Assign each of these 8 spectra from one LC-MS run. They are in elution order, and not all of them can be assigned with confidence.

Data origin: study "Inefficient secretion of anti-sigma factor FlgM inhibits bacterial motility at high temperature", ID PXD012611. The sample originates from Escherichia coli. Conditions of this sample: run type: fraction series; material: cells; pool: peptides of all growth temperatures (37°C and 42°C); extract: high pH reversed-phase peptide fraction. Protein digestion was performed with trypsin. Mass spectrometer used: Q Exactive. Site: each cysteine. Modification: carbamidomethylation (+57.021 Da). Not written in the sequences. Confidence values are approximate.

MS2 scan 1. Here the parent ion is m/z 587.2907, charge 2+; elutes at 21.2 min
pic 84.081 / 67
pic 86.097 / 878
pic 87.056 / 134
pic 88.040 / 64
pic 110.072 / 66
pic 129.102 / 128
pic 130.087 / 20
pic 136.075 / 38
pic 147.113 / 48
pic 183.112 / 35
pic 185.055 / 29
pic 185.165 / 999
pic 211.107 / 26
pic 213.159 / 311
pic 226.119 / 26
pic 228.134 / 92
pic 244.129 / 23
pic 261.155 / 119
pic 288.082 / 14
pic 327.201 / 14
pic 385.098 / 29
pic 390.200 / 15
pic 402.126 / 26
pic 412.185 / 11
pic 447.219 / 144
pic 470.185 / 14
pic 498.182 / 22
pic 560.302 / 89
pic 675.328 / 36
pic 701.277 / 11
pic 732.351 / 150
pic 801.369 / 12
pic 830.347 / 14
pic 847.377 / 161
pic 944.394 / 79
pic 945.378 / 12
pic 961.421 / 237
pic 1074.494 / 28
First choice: unassigned

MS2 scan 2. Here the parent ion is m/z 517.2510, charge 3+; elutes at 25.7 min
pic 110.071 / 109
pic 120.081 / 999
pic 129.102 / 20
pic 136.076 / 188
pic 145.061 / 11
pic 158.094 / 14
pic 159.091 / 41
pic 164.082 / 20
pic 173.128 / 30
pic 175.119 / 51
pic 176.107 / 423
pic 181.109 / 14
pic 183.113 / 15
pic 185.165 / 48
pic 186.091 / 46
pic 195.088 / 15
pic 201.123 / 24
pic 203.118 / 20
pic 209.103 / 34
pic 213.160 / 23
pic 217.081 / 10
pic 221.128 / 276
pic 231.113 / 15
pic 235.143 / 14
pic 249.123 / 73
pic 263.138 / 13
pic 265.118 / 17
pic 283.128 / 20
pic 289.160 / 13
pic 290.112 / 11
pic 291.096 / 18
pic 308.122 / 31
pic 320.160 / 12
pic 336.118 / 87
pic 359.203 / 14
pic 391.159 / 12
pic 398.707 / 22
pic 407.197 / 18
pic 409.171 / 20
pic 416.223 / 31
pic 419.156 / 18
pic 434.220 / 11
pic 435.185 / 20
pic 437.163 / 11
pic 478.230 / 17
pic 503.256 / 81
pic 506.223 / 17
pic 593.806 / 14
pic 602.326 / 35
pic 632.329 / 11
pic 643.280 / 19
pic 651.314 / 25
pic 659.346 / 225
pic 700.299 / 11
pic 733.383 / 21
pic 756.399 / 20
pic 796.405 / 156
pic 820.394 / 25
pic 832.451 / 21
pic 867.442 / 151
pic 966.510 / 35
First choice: no peptide assigned

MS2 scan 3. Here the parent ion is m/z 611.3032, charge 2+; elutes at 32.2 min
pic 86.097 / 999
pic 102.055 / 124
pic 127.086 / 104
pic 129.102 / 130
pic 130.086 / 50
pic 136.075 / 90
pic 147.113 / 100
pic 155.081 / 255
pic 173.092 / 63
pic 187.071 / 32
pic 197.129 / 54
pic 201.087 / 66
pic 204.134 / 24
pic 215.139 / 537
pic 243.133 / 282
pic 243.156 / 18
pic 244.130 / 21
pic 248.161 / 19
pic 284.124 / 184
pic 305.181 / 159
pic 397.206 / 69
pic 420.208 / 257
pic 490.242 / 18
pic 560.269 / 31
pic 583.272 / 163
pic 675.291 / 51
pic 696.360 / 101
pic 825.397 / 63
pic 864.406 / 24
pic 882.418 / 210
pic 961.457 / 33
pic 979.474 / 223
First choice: unassigned

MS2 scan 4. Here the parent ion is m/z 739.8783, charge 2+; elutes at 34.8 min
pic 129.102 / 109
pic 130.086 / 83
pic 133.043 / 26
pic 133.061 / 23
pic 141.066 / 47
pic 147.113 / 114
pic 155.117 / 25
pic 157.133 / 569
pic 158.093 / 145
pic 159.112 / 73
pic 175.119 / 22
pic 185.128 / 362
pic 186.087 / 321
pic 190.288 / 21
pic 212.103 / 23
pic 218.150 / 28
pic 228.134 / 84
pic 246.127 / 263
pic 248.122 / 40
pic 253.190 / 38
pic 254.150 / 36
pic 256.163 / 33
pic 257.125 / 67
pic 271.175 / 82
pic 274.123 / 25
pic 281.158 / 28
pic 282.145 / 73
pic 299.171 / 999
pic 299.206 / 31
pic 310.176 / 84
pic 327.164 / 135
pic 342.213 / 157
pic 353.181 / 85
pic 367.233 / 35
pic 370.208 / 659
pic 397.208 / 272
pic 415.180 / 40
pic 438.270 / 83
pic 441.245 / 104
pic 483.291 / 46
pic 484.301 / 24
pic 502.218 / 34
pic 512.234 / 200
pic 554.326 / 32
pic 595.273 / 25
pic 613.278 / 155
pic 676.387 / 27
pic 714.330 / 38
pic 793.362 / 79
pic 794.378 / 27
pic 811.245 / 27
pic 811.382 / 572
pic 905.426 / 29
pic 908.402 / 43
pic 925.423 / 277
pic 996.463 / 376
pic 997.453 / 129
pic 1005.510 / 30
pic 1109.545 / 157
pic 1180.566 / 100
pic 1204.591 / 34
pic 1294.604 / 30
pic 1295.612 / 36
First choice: unknown
Several fragments fit a peptide of similar m/z: AINALANPTTNSYK [z=2] - y1 147.113, b2 185.128, b3 299.171, y2 310.176, b4 370.208, y3 397.208, b5 483.291, b6 554.326

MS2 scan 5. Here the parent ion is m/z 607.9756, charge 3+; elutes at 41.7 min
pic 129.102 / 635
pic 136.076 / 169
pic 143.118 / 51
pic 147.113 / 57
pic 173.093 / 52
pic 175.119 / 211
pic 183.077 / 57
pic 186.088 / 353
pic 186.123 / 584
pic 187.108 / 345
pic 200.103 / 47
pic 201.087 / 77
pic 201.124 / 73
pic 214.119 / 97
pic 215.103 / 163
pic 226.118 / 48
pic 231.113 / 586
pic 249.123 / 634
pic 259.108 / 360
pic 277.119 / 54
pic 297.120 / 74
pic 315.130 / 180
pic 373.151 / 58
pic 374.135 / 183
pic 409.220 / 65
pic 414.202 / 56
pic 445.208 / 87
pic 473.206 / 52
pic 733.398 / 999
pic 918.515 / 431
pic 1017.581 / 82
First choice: not identified

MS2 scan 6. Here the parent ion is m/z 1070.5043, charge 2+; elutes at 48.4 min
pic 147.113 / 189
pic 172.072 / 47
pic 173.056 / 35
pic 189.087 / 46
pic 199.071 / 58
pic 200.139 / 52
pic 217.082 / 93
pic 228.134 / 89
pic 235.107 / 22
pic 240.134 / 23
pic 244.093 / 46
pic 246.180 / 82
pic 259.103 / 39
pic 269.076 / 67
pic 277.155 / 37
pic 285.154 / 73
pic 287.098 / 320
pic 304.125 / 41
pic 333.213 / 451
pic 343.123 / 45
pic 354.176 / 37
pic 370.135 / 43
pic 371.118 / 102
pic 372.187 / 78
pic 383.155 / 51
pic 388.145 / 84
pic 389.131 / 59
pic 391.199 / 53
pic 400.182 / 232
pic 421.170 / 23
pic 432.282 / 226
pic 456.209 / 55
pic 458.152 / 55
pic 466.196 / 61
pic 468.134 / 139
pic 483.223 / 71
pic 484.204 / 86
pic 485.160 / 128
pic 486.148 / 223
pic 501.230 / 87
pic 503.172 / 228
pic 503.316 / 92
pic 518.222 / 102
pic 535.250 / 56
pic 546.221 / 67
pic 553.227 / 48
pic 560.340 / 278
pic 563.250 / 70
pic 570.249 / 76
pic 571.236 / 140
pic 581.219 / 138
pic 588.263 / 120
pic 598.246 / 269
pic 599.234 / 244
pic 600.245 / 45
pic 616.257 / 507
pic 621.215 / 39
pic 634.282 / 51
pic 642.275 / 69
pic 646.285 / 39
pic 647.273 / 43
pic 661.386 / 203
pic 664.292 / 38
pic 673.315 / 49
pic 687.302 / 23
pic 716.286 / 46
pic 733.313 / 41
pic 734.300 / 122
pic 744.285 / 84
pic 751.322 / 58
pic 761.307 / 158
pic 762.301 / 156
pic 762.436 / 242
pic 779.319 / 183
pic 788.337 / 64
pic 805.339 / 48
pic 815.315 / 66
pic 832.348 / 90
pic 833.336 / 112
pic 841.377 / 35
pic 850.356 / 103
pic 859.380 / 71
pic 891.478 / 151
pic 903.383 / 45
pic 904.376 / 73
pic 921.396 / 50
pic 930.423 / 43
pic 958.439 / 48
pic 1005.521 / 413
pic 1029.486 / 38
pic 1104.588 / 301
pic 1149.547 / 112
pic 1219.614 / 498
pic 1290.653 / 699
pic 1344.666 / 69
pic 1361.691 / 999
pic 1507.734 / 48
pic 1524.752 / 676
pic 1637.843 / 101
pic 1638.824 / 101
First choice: no peptide assigned

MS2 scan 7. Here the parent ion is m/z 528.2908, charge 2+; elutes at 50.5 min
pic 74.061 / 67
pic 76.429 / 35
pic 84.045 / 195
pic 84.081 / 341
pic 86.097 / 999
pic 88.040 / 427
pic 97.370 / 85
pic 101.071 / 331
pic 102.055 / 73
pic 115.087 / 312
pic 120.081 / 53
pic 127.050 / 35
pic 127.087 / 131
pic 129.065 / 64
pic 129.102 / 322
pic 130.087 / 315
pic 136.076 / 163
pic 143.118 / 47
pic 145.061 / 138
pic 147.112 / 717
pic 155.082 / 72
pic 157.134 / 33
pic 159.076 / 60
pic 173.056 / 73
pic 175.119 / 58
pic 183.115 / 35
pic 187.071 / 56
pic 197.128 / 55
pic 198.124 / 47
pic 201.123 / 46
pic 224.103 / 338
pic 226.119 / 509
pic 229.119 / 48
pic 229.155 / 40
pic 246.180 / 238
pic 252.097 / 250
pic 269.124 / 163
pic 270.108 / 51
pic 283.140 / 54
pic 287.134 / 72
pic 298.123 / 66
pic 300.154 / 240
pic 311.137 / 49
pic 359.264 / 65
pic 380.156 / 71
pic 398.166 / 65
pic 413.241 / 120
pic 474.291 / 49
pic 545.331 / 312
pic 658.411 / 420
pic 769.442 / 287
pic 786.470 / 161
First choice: unassigned

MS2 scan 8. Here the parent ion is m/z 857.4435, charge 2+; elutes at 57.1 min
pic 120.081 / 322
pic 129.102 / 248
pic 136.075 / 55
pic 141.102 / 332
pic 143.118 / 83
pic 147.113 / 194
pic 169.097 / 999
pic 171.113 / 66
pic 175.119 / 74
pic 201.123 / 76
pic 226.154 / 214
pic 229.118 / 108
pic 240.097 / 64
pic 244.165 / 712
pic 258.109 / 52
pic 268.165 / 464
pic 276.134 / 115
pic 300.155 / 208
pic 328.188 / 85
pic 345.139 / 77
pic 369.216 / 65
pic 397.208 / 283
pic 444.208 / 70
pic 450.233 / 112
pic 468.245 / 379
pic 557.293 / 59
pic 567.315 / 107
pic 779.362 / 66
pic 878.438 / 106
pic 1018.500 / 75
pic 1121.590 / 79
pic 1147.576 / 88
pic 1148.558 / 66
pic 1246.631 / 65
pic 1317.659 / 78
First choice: unassigned